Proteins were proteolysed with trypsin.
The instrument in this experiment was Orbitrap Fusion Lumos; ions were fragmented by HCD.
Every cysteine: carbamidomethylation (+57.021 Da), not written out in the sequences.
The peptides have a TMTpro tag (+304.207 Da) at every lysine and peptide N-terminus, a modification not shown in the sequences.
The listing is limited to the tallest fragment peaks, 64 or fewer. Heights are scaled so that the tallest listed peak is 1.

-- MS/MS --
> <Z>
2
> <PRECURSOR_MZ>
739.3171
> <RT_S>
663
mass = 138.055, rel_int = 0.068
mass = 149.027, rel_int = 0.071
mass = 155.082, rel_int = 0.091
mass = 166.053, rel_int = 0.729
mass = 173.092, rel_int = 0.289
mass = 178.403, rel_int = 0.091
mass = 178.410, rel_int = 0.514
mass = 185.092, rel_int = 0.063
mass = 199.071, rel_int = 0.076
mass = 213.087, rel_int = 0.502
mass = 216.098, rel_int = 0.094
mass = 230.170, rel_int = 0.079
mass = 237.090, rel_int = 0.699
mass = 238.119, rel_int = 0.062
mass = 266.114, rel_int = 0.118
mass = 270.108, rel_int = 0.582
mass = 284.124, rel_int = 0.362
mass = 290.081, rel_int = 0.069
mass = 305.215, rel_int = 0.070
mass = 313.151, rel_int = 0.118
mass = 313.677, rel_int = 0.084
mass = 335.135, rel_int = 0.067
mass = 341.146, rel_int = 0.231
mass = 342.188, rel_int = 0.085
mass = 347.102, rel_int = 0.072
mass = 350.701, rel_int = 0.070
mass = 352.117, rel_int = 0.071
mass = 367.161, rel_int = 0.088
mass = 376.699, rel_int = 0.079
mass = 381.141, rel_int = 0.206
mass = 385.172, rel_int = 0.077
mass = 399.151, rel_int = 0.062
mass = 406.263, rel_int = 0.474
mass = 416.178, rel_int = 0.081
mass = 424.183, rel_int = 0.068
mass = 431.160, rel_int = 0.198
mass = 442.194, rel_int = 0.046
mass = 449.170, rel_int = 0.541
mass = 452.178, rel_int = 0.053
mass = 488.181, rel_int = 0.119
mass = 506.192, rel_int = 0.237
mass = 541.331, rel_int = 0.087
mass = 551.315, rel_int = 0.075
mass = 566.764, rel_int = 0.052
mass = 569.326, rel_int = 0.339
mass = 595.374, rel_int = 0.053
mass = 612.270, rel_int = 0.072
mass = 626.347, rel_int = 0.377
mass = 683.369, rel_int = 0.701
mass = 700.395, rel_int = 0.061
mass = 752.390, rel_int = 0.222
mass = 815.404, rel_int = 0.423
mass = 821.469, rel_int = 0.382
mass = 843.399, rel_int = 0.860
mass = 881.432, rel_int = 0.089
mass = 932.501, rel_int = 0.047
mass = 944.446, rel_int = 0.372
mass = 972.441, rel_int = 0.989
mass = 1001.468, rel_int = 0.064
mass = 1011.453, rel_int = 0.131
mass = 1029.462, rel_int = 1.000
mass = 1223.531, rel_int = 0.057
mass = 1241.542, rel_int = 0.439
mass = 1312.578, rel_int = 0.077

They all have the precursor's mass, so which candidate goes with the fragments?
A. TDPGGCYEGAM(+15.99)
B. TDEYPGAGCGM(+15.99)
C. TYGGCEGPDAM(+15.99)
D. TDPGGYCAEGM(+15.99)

Selected: C, TYGGCEGPDAM(+15.99). Tally of matched b and y ions: 5 for A, 3 for B, 14 for C and 4 for D.

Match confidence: 99%
Peak identities: 155.082: GP internal, 166.053: y(1), 173.092: y(2)-CH4SO, 185.092: PD-CO internal, 213.087: PD internal, 237.090: y(2), 266.114: EGP-H2O internal, 270.108: GPD internal, 284.124: EGP internal, 290.081: CE internal, 305.215: cleaved tag, 341.146: GPDA internal, 347.102: GCE internal, 352.117: y(3), 385.172: y(4)-CH4SO, 399.151: EGPD internal, 406.263: b(1), 431.160: y(4)-H2O, 442.194: y(5)-CH4SO, 449.170: y(4), 488.181: y(5)-H2O, 506.192: y(5), 541.331: a(2), 551.315: b(2)-H2O, 569.326: b(2), 626.347: b(3), 683.369: b(4), 815.404: a(5), 843.399: b(5), 944.446: a(6), 972.441: b(6), 1001.468: a(7), 1011.453: b(7)-H2O, 1029.462: b(7), 1223.531: b(9)-H2O, 1241.542: b(9), 1312.578: b(10)